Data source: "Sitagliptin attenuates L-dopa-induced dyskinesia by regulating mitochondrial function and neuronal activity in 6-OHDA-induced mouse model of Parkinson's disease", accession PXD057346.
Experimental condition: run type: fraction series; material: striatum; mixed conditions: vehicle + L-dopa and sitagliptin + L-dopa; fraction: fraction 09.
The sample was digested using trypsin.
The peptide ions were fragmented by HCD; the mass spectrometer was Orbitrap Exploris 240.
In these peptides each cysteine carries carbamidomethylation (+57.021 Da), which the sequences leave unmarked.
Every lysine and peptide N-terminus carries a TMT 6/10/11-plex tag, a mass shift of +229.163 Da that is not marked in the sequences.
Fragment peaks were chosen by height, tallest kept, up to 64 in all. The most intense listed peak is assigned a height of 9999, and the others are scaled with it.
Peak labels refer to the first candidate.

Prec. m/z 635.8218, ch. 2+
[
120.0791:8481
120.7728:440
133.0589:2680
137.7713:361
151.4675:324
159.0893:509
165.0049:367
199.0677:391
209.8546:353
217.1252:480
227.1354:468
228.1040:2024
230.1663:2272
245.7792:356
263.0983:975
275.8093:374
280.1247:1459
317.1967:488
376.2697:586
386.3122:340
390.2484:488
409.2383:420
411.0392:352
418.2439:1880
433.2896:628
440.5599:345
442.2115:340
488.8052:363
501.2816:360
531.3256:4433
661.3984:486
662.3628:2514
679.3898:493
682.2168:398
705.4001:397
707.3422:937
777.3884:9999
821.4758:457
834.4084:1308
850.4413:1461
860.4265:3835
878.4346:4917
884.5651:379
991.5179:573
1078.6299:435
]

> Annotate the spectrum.
F immonium 120.0791, y(1) 133.0589, whole tag 230.1663, y(2)-NH3 263.0983, y(2) 280.1247, b(1) 317.1967, a(2) 390.2484, b(2) 418.2439, b(3) 531.3256, b(4) 662.3628, b(5) 777.3884, a(6) 850.4413, b(6)-H2O 860.4265, b(6) 878.4346, b(7) 991.5179

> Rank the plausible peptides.
STLMDTLFN
Assignment confidence: 99%

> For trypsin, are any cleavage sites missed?
No.